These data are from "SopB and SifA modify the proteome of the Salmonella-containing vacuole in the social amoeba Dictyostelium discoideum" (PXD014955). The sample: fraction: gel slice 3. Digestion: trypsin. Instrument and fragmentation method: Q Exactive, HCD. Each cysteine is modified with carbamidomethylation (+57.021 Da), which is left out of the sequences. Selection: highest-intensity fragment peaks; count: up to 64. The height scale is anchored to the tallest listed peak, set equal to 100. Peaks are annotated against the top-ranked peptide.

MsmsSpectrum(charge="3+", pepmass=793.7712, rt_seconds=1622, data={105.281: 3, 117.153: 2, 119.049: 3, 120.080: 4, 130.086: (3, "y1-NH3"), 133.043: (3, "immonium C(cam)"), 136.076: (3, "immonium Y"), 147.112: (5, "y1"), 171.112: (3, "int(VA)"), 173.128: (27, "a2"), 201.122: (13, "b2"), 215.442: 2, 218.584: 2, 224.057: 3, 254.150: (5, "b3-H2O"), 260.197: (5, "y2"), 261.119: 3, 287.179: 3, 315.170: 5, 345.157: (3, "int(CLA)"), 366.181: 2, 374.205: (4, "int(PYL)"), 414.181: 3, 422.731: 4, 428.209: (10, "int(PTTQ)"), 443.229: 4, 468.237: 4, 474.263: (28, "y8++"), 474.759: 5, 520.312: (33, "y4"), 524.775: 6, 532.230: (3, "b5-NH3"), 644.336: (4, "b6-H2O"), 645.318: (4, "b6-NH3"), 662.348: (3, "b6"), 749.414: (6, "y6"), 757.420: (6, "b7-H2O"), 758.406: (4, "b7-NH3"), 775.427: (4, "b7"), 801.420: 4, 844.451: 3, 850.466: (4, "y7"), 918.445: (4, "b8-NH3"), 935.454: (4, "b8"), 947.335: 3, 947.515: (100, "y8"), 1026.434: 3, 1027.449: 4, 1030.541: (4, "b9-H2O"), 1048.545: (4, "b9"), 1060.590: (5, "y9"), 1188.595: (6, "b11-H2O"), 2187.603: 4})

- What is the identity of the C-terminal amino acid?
  K, that is, lysine.

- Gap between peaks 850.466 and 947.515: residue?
  Peak-to-peak difference 97.049; matches proline (P), residue mass 97.053.

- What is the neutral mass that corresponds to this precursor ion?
  From (m/z − 1.00728) × 3 we get 2378.292 Da.

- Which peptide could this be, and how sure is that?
  1. TVANYLICLASLIPTTQPYLK - secure, 99%

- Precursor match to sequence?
  The m/z calculates to 793.7713, so the error is -0.1 ppm.

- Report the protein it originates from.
  WD40 repeat-containing protein (DDB_G0293070, Q54CB5, Dictyostelium discoideum), residues 151 to 171.